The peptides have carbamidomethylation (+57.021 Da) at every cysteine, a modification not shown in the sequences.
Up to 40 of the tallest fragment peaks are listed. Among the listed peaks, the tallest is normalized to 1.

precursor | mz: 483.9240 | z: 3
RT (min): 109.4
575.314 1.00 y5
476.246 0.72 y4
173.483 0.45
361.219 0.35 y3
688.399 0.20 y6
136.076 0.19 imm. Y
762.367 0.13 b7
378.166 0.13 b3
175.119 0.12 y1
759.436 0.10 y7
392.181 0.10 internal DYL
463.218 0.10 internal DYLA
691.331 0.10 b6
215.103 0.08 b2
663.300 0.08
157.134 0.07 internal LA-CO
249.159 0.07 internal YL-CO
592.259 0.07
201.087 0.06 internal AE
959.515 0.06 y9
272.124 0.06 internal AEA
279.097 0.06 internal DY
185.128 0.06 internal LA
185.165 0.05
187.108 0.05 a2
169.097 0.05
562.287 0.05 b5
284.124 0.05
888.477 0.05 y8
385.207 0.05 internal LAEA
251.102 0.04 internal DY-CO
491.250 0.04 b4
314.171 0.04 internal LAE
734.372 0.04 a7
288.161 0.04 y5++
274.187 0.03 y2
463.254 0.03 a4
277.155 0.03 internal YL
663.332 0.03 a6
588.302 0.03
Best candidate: VDYLAEAIVDSVR
Estimated confidence: near certain, 99%
Chemical formula: C64H104N16O22; Calculated mass: 1448.7511 Da; Error: -0.6 ppm; Cleavages seen: 11 of 12; Taxon: Chlamydomonas reinhardtii; Stretches of unproven order: V1-D2

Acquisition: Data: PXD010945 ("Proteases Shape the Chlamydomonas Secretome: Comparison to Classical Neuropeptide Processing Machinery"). Material from Chlamydomonas reinhardtii was analysed. Sample details: material: soluble secretome of mating gametes; extract: SDS-PAGE gel slice, tryptic digest. The protease here was trypsin. The instrument in this experiment was Orbitrap Fusion; ions were fragmented by HCD.